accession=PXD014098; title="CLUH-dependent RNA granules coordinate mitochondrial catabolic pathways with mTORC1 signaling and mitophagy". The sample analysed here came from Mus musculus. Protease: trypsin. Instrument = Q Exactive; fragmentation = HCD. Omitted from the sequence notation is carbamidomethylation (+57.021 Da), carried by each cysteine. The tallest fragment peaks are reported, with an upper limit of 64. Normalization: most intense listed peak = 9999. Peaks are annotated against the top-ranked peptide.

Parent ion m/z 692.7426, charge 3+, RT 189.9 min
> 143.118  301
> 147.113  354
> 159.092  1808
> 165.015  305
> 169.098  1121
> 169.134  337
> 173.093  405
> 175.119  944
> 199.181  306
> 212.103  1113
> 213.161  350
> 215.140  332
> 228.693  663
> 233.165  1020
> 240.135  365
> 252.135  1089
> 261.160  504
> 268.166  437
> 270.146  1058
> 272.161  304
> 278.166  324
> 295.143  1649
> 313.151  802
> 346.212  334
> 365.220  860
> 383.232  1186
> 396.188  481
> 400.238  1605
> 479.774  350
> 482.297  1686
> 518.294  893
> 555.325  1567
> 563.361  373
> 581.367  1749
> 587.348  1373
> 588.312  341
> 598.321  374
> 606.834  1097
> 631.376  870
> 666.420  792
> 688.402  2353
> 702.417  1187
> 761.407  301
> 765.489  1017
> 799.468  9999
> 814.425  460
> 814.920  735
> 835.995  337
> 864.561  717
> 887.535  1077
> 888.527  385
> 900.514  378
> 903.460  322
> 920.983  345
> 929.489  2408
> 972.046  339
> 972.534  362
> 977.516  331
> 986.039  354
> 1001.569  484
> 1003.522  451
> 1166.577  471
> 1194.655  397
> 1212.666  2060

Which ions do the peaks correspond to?
175.119	y1
518.294	y4
631.376	y5
702.417	y6
799.468	y7
400.238	y7(2+)
900.514	y8
1001.569	y9
1212.666	y11
606.834	y11(2+)
666.420	b7
765.489	b8
864.561	b9
1194.655	y11-H2O
598.321	y11-NH3(2+)
143.118	a2
252.135	internal PAT-H2O
268.166	internal GIP
270.146	internal PAT
295.143	internal PNT-H2O
313.151	internal PNT
383.232	internal IPAT
482.297	internal PATIV
581.367	internal PATIVV

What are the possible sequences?
1. LGIPATIVVPNTTPALTIER (confident)

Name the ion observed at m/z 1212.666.
What appears at m/z 1212.666 is y11, namely the last 11 residues (PNTTPALTIER), charge 1+.

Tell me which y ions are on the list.
y1, y4, y5, y6, y7, y8, y9 and y11.